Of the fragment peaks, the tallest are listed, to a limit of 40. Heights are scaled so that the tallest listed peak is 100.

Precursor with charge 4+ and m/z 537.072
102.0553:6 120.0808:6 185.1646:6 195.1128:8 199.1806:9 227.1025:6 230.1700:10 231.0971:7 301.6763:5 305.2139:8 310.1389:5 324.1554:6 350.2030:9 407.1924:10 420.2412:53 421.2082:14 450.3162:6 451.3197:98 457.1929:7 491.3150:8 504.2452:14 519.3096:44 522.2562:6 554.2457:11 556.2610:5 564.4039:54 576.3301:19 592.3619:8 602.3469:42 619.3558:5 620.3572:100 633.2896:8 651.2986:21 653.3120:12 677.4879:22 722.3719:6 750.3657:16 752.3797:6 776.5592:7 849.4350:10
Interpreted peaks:
451.3197: y1
564.4039: y2
677.4879: y3
776.5592: y4
420.2412: b1
519.3096: b2
620.3572: b3
602.3469: b3-H2O
491.3150: a2
592.3619: a3
195.1128: int. PP
227.1025: int. PE
231.0971: int. ET
324.1554: int. PPE
421.2082: int. PPPE
457.1929: int. PETE
522.2562: int. PPPET
554.2457: int. PPETE
556.2610: int. PETEV
651.2986: int. PPPETE
653.3120: int. PPETEV
102.0553: E immonium
305.2139: cleaved tag
ID: [TMTpro]-DVTPPPETEVVLIK[TMTpro]
ID confidence: 99%
PTMs: a TMTpro tag on the N-terminus and a TMTpro tag on K14
Chemical formula: C86[13C]14H167N17[15N]4O29
Calculated monoisotopic mass: 2144.2590 Da
Protein: Microtubule-associated protein 4 (MAP4, P27816)
Taxon: Homo sapiens
Measured neutral mass: 2144.259 Da
Stretches of unproven order: P4-V10

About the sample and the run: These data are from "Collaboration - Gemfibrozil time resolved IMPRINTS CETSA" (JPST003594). Biological source: Homo sapiens. Sample details: strain: PC3; fraction: 7. The proteins were cleaved with trypsin. Spectra from Q Exactive, fragmentation method HCD.